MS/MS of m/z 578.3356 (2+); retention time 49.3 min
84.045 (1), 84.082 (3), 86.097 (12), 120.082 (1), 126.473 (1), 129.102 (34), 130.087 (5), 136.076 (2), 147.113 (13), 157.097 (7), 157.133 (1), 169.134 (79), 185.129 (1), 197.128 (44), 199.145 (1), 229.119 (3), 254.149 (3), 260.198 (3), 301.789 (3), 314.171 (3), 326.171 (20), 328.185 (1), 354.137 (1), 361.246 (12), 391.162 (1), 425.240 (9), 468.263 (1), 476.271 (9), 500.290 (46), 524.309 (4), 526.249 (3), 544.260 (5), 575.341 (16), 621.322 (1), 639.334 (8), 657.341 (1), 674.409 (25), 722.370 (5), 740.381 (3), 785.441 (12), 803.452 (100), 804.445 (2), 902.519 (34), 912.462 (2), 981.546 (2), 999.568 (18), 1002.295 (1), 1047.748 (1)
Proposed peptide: GVPVEVVDTIK
P(correct): 99%
PTMs: none; Molecular formula: C52H90N12O17; Share of listed intensity explained: 93%; Cleavages seen: 9 of 10; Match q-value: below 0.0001; From protein: Eukaryotic translation initiation factor 3 subunit B (PRT1, A0A8S9A3D2); Residues: 431-441; Measured neutral mass: 1154.657 Da; Order not shown by the fragments: G1-V2
Explained peaks: 84.045 -> imm(E-H2O); 84.082 -> imm(K-NH3); 86.097 -> imm(L/I); 129.102 -> a(2); 130.087 -> y(1)-NH3; 147.113 -> y(1); 157.097 -> b(2); 169.134 -> internal VP-CO; 197.128 -> internal VP; 199.145 -> internal VV; 229.119 -> internal VE; 254.149 -> b(3); 260.198 -> y(2); 314.171 -> internal VVD; 326.171 -> internal PVE; 328.185 -> internal VEV; 361.246 -> y(3); 425.240 -> internal VPVE; 476.271 -> y(4); 500.290 -> y(9)^2; 524.309 -> internal PVEVV; 575.341 -> y(5); 639.334 -> internal PVEVVD; 674.409 -> y(6); 785.441 -> y(7)-H2O; 803.452 -> y(7); 902.519 -> y(8); 999.568 -> y(9)

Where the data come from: This sample is of Sordaria macrospora origin. Experimental condition: strain: R19027 (wild type); genotype: wild type; genome: PRJNA391581; material: mycelium; time: 7 days; medium: BMM liquid medium; method: trypsin digestion, pH 8. Proteins were proteolysed with trypsin.